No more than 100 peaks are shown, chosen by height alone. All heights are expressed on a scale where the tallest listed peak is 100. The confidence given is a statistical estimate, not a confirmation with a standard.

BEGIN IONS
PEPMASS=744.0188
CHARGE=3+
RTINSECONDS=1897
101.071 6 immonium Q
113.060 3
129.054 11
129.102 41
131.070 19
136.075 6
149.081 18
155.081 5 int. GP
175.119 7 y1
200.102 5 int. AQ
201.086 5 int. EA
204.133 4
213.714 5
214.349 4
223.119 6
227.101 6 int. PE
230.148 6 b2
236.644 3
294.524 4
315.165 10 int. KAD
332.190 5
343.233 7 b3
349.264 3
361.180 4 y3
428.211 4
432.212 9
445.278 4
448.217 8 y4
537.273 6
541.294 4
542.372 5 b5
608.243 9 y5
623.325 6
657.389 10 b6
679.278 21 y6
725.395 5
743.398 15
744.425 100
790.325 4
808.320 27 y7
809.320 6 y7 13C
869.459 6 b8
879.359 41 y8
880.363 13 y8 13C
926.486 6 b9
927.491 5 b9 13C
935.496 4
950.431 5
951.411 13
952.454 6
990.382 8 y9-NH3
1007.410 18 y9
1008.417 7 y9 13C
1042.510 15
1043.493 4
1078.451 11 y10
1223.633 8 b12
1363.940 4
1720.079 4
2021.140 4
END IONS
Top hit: TKIKADPDGPEAQAEAC[+57.0215]SGER - 99%
PTMs: carbamidomethylation on C17 | Error: +0.6 ppm | Share of listed intensity explained: 44% | Cleavages seen: 15 of 20 | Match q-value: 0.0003 | Source protein: H/ACA ribonucleoprotein complex subunit 2 (NHP2, Q9NX24) | Location: 2-22 | Observed mass: 2229.035 Da | Order not fixed by the main ion series: T1-K2, K4-A5, P7-D8, P10-E11, G19-E20

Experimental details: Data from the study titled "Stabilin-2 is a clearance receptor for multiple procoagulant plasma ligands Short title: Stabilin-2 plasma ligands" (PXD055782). The sample analysed here came from Homo sapiens. The sample: material: cultured cells incubated with human plasma; treatment: human plasma and biotin (TurboID proximity labeling); extract: streptavidin pull-down of biotinylated proteins. The digesting enzyme was trypsin. The measurements used Q Exactive as the mass spectrometer and HCD for fragmentation.